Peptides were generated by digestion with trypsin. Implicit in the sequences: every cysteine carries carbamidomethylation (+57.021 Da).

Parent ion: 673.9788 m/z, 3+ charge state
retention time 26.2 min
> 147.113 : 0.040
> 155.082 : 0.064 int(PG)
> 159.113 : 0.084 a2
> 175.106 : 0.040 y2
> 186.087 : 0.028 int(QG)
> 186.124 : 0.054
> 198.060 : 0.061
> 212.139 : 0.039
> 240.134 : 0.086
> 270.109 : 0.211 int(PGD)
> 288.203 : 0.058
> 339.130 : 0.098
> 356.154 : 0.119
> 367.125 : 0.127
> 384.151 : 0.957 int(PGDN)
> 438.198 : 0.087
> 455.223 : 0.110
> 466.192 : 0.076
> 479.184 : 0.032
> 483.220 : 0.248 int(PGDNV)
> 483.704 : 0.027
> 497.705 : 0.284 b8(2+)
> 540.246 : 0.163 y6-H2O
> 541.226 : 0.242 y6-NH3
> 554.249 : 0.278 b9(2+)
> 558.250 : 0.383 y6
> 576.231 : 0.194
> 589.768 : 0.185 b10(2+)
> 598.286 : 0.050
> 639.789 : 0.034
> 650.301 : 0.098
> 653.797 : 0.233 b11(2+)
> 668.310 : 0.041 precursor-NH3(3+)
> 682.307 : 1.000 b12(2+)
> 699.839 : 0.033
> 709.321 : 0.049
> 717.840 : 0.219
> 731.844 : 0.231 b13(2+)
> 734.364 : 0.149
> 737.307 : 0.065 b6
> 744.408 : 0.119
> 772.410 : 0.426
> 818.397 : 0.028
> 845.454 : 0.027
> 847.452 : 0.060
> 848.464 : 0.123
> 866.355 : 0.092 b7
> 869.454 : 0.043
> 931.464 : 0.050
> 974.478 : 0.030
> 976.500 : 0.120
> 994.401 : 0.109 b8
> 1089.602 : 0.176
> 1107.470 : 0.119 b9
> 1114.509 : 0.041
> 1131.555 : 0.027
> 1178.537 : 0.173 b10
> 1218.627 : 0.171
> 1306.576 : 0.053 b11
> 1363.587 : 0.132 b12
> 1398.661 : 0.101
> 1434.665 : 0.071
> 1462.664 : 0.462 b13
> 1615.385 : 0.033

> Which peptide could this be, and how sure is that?
SVEM(ox)HHEQLAQGVPGDNVG
Confidence: 0.95

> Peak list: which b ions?
b6, b7, b8, b9, b10, b11, b12 and b13.

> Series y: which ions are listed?
y2 and y6.

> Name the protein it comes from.
Elongation factor 1-alpha (TEF, Q09069), residues 290 to 308.